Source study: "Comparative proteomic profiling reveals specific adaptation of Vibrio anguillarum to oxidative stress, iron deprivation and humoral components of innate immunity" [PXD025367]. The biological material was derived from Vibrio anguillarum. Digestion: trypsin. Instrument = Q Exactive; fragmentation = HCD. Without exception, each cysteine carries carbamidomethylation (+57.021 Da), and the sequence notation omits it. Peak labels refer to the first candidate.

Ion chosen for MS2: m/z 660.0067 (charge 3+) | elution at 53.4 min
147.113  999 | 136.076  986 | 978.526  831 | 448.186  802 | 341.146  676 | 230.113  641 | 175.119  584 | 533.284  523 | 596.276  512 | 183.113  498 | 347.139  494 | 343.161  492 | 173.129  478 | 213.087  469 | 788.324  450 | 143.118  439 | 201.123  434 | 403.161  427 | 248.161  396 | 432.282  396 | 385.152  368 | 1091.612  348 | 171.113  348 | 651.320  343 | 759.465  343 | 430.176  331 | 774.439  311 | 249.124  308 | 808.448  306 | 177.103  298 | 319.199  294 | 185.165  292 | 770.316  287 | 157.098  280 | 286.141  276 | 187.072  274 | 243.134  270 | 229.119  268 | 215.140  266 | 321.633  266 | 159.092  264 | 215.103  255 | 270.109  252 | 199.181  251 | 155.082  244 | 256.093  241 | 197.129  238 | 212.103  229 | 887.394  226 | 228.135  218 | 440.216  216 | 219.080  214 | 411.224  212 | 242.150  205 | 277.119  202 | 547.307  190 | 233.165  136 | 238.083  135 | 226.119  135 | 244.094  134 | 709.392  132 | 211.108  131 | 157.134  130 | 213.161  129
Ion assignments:
y1 147.113
b2-64 155.082
b2 219.080
y2 248.161
y3 319.199
int PDQ 341.146
int DQV 343.161
b3 347.139
b4-18 430.176
y4 432.282
int PDQV 440.216
b4 448.186
y5 547.307
b7-18 770.316
y7 774.439
b7 788.324
b8 887.394
y9 978.526
y10 1091.612
Suggested sequence: M(ox)AQTPDQVLGFLNDLATK (confidence 0.99)
PTMs: oxidation on M1
Cleavages seen: 12 of 17
Observed mass: 1976.998 Da